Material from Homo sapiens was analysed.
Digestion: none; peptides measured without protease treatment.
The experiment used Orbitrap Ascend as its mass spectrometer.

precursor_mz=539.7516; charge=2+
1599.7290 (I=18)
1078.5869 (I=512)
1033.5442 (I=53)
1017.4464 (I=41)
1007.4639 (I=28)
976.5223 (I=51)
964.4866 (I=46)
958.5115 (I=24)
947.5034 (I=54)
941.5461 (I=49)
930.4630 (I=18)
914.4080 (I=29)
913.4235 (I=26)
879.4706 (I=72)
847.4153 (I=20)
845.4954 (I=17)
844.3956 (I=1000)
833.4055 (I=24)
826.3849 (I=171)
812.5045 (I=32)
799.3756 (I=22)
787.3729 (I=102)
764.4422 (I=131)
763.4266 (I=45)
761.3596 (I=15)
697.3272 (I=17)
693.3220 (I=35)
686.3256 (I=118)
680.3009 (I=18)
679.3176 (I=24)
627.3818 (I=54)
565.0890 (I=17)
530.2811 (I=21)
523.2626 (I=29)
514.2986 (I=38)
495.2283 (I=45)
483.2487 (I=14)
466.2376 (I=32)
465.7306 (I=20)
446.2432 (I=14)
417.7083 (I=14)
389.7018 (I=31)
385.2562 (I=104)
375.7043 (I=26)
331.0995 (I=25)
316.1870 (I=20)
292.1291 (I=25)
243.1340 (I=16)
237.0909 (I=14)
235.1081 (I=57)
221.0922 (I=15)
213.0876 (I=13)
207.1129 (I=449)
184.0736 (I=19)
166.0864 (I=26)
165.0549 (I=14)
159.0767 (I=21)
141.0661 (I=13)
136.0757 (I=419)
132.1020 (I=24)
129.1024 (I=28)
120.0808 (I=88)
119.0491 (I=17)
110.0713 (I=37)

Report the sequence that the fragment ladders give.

The precursor ion at m/z 539.7516 carries charge 2+, so its neutral mass is 1077.489 Da.

y ladder, starting at 19.018 for water plus a proton, read from the C-terminus:
y1 166.0864: +147.0686 = F
y(n) 523.2626: +357.1762 = an unread stretch
y(n) 686.3256: +163.0630 = Y
y(n) 787.3729: +101.0473 = T
y(n) 844.3956: +57.0227 = G
y(n) 1007.4639: +163.0683 = Y
Gap from the last y ion to MH+: 71.03 = A

Series: b; read from: N-terminus; start: a proton (1.007):
b2 235.1081: +234.1008 = a mass that would fit A + Y, or F + S, or H + P
b3 292.1291: +57.0210 = G
b(n) 799.3756: +507.2465 = an unread stretch
b(n) 913.4235: +114.0479 = N
Difference between MH+ less water and the last b ion: 147.06 = F

Across the two ladders, b 799.3756 to the complement of y 523.2626: 243.13 = a mass that would fit D + K, or R + S

Sequence with mass gaps: AYGTY(243.13 Da)NF.

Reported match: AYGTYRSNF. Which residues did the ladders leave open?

Gap 243.13 -> RS (243.133)
Its calculated mass is 1077.488 Da, and the precursor gives 1077.489.

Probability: 0.99
Fragment ions: 844.3956 y7 | 207.1129 a2 | 136.0757 imm(Y) | 826.3849 y7-18 | 686.3256 y5 | 787.3729 y6 | 120.0808 imm(F) | 235.1081 b2 | 495.2283 y8-18(2+) | 523.2626 y4 | 1007.4639 y8 | 913.4235 b8 | 166.0864 y1 | 292.1291 b3 | 799.3756 b7 | 159.0767 GT internal | 221.0922 YG internal | 141.0661 GT-18 internal
Likely also present: TPDHLEPRL (2+, m/z 539.29): 132.1020 y1 | 385.2562 y3 | 514.2986 y4 | 627.3818 y5 | 693.3220 b6 | 764.4422 y6 | 879.4706 y7 | 976.5223 y8